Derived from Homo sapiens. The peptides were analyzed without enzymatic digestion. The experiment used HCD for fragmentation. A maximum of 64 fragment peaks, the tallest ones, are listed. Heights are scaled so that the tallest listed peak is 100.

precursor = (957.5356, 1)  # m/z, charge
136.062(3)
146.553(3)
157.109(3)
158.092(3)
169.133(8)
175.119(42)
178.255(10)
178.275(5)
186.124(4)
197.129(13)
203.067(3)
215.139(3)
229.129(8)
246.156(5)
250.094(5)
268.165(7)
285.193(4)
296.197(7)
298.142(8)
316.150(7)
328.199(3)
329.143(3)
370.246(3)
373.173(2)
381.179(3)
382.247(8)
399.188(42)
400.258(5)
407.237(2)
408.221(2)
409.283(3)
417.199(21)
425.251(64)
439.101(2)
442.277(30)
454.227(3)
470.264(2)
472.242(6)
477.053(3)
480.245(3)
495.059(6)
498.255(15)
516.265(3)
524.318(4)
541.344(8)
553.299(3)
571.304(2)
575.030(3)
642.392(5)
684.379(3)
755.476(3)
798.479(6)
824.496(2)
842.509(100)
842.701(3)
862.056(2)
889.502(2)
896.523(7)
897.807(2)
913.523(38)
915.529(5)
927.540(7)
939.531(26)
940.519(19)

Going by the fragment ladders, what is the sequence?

Precursor: m/z 957.5356; charge: 1+; neutral mass: 956.528 Da.

From the C-terminus, the y series, with water plus one proton (19.018) as its origin:
y1 175.119: +156.101 = R
y2 246.156: +71.037 = A
y4 442.277: +196.121 = a gap consistent with P + V
y5 541.344: +99.067 = V
y6 642.392: +101.048 = T
y7 755.476: +113.084 = L/I
y8 842.509: +87.033 = S
The gap from the last y ion to the whole peptide (MH+) is 115.03, which corresponds to D

The b series goes from the N-terminus, and its starting value is a proton (1.007):
b2 203.067: +202.060 = a gap consistent with A + M, or C + V, or D + S
b3 316.150: +113.083 = L/I
b4 417.199: +101.049 = T
b5 516.265: +99.066 = V

So far the sequence reads DSLTV[196.121]AR, with masses in place of the unread parts. Each L may be isoleucine.

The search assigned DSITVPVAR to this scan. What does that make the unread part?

The gap of 196.121 is PV, calculated 196.121.
Calculated mass 956.529 Da; observed 956.528 Da.

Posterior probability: 0.99
Ion assignments: y1-H2O = 157.109, internal VP-CO = 169.133, y1 = 175.119, internal VP = 197.129, b2 = 203.067, internal IT = 215.139, y2 = 246.156, internal PVA = 268.165, internal VPV = 296.197, b3 = 316.150, b4-H2O = 399.188, b4 = 417.199, y4-NH3 = 425.251, y4 = 442.277, b5-H2O = 498.255, b5 = 516.265, y5-NH3 = 524.318, y5 = 541.344, y6 = 642.392, y7 = 755.476, y8-H2O = 824.496, y8 = 842.509, precursor-H2O = 939.531, precursor-NH3 = 940.519